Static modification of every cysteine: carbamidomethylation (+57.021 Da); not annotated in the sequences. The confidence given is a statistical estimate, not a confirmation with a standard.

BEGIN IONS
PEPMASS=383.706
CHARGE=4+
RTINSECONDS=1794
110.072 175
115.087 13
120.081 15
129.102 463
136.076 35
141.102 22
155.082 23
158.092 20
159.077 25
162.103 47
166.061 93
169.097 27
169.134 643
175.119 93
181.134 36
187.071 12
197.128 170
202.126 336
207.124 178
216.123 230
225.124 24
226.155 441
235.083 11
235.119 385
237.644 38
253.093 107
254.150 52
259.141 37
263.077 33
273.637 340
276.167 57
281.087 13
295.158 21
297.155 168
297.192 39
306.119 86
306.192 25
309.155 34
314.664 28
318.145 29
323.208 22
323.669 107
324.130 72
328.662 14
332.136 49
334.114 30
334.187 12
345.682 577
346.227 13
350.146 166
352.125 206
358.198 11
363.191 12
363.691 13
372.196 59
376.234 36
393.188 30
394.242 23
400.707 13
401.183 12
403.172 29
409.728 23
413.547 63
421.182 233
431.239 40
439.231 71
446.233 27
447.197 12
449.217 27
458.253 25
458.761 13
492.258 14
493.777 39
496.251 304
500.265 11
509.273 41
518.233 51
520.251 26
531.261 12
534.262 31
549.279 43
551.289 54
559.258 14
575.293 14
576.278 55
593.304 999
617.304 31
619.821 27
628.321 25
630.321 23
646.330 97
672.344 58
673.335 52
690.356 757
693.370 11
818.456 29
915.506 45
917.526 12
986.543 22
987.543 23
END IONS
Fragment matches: 110.072 = imm. H, 136.076 = imm. Y, 141.102 = internal AP-CO, 155.082 = internal PG, 158.092 = y1-NH3, 159.077 = internal DA-CO, 169.097 = internal AP, 169.134 = a2, 175.119 = y1, 187.071 = internal DA, 197.128 = b2, 207.124 = internal PH-CO, 216.123 = b4^2, 226.155 = internal PK, 235.119 = internal PH, 253.093 = internal HD, 259.141 = y2-NH3, 273.637 = b5^2, 276.167 = y2, 297.155 = y5^2, 297.192 = internal APK, 309.155 = b6^2, 318.145 = internal PGY, 323.208 = internal PKP, 324.130 = internal HDA, 334.187 = internal VPH, 345.682 = y6^2, 350.146 = internal PHD, 394.242 = internal APKP, 409.728 = y7^2, 413.547 = y11^3, 421.182 = internal PHDA, 431.239 = b4, 439.231 = y3, 449.217 = internal VPHD, 458.253 = y8^2, 493.777 = y9^2, 496.251 = y4, 518.233 = internal PHDAP, 551.289 = y10^2, 575.293 = y5-H2O, 576.278 = y5-NH3, 593.304 = y5, 617.304 = b6, 619.821 = y11^2, 646.330 = internal PHDAPK, 672.344 = y6-H2O, 673.335 = y6-NH3, 690.356 = y6, 818.456 = y7, 915.506 = y8, 986.543 = y9, 987.543 = y9 M+1
Leading candidate: PVPHDAPKPPGYTR
How sure: near certain
PTMs: none
Molecular formula: C70H106N20O19
Monoisotopic mass: 1530.7943 Da
Cleavages seen: 12 of 13
Source protein: Metallophosphoesterase domain-containing protein 1 (MPPED1, O15442)
Position in protein: 78-91
Neutral mass: 1530.795 Da
Stretches of unproven order: P1-V2

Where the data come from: The sample was prepared from Homo sapiens. The experiment used HCD for fragmentation.